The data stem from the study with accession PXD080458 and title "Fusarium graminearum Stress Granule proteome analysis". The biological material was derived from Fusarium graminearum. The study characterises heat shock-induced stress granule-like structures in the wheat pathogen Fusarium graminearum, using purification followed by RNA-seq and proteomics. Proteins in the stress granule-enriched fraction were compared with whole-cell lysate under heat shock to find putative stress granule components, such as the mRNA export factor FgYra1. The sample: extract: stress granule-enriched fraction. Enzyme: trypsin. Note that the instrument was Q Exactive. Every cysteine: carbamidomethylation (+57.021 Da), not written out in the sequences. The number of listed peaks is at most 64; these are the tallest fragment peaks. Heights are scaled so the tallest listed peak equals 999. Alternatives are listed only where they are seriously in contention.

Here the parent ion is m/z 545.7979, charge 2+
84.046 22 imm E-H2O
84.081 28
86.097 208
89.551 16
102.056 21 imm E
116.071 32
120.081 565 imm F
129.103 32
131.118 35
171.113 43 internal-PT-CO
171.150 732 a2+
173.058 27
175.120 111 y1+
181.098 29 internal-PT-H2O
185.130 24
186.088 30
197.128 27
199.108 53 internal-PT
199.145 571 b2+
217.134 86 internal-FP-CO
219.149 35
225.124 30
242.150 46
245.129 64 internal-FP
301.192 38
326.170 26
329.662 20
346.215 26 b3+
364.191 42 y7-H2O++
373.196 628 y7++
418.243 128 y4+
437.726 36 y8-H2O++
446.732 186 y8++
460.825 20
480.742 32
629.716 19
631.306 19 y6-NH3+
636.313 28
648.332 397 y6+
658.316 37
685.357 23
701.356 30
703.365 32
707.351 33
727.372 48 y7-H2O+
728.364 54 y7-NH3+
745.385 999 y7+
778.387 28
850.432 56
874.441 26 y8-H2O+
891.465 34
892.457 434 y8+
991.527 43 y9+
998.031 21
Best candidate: VVFPTEGSVR
Confidence: 99%
Modifications: none
Elemental formula: C49H79N13O15
Precursor error: -0.6 ppm
Bond coverage: 6 of 9
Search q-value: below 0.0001
Precursor neutral mass: 1089.581 Da
Order not fixed by the main ion series: T5-E6, G7-V9